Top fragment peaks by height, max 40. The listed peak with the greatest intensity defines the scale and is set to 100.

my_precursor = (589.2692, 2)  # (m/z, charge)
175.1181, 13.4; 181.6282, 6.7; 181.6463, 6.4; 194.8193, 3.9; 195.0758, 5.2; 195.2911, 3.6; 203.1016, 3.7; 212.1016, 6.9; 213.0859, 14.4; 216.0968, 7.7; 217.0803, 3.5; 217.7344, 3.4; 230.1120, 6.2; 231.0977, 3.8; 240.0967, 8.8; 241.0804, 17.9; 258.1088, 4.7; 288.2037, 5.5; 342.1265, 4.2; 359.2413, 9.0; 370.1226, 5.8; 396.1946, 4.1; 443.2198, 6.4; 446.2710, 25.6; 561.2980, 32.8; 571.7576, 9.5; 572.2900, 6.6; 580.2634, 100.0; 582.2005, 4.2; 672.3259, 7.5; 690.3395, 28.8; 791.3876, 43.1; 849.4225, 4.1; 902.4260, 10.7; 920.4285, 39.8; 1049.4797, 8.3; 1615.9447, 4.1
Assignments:
| m/z | ion |
|---|---|
| 175.1181 | y1 |
| 288.2037 | y2 |
| 359.2413 | y3 |
| 446.2710 | y4 |
| 561.2980 | y5 |
| 690.3395 | y6 |
| 791.3876 | y7 |
| 396.1946 | y7(2+) |
| 920.4285 | y8 |
| 1049.4797 | y9 |
| 258.1088 | b2 |
| 672.3259 | y6-H2O |
| 902.4260 | y8-H2O |
| 240.0967 | b2-H2O |
| 241.0804 | b2-NH3 |
| 370.1226 | b3-NH3 |
| 230.1120 | a2 |
| 580.2634 | prec-H2O(2+) |
| 203.1016 | int ET-CO |
| 213.0859 | int ET-H2O |
| 231.0977 | int ET |
Suggested sequence: QEETEDSALR (confidence 0.99)
Mods: none
Calculated mass: 1176.5259 Da
Precursor error: -1.7 ppm
Matched intensity: 82%
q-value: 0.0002
Protein: Lysophospholipase NTE1 (NTE1, Q04958)
Position in protein: 685-694
Protein's organism: Saccharomyces cerevisiae
Cleavage: one end was not made by the enzyme

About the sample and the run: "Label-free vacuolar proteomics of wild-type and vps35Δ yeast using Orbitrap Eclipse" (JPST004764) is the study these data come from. Taxonomy: Saccharomyces cerevisiae. Experimental condition: strain: BY4741; material: isolated vacuoles; genotype: vps35 deletion; time: stationary phase. Digestion was done with trypsin. Data were collected with HCD fragmentation on Orbitrap Eclipse.